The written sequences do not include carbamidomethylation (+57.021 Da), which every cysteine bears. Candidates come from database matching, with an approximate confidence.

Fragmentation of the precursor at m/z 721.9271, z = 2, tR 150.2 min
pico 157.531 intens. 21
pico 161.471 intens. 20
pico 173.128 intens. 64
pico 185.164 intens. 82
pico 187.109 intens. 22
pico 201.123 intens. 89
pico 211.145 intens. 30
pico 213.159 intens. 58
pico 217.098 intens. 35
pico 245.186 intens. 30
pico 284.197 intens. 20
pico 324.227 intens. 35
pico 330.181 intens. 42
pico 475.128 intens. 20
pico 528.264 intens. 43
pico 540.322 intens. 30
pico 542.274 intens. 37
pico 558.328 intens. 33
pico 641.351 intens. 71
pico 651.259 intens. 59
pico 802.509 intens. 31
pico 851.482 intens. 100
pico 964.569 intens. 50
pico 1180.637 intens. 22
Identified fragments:
m/z 173.13: int SL-CO
m/z 185.16: a2
m/z 201.12: int SL
m/z 211.15: int IP
m/z 213.16: b2
m/z 245.19: y2
m/z 284.20: b3
m/z 324.23: int IPL
m/z 528.26: b5
m/z 558.33: int PLLFS
m/z 641.35: b6
m/z 802.51: y7
m/z 851.48: b8
m/z 964.57: b9
Putative peptide: LVAEDIPLLFSLL (0.99)
Chemical formula: C70H115N13O19
Theoretical neutral mass: 1441.8432 Da
Precursor error: -2.5 ppm
Intensity explained: 71%
Cleavages seen: 7 of 12
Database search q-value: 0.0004

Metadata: Sample species: Cricetulus griseus. Conditions of this sample: strain: CHO-K1 (monoclonal antibody producing); material: cells; medium: SFM-II; treatment: temperature shift to 31 °C. Protease: trypsin. Spectra were recorded on Orbitrap Eclipse using HCD fragmentation.